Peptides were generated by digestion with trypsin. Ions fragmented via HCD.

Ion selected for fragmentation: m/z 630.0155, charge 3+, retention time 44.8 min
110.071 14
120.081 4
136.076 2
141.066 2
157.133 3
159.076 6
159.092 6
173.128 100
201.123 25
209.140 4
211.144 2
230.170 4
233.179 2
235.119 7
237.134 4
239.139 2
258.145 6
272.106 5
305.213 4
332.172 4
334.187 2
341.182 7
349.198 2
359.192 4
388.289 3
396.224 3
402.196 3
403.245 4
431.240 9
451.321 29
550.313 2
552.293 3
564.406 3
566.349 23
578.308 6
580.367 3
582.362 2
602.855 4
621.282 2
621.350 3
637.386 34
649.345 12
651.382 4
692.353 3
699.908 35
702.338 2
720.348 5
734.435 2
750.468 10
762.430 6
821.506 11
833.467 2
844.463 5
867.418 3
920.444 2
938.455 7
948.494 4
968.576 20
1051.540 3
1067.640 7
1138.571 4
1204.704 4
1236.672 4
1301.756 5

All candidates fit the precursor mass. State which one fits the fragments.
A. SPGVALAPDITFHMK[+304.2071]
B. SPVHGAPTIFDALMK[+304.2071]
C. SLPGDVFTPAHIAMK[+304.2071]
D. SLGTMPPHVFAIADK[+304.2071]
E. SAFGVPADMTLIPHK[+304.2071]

Option: D; peptide: SLGTMPPHVFAIADK[+304.2071]. The matched b and y ions number 3 for A, 2 for B, 4 for C, 17 for D and 2 for E.

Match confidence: 99%
Fragment matches: 110.071 Imm-H | 120.081 Imm-F | 141.066 GT-H2O internal | 159.076 GT internal | 173.128 a(2) | 201.123 b(2) | 209.140 HV-CO internal | 235.119 PH internal | 237.134 HV internal | 258.145 b(3) | 305.213 intact tag | 332.172 PPH internal | 334.187 PHV internal | 341.182 b(4)-H2O | 359.192 b(4) | 402.196 b(8)-H2O^2 | 431.240 PPHV internal | 451.321 y(1) | 552.293 PHVFA internal | 566.349 y(2) | 578.308 PPHVF internal | 602.855 y(8)^2 | 637.386 y(3) | 649.345 PPHVFA internal | 651.382 y(9)^2 | 699.908 y(10)^2 | 750.468 y(4) | 821.506 y(5) | 844.463 y(13)^2 | 968.576 y(6) | 1067.640 y(7) | 1138.571 b(11) | 1204.704 y(8) | 1301.756 y(9)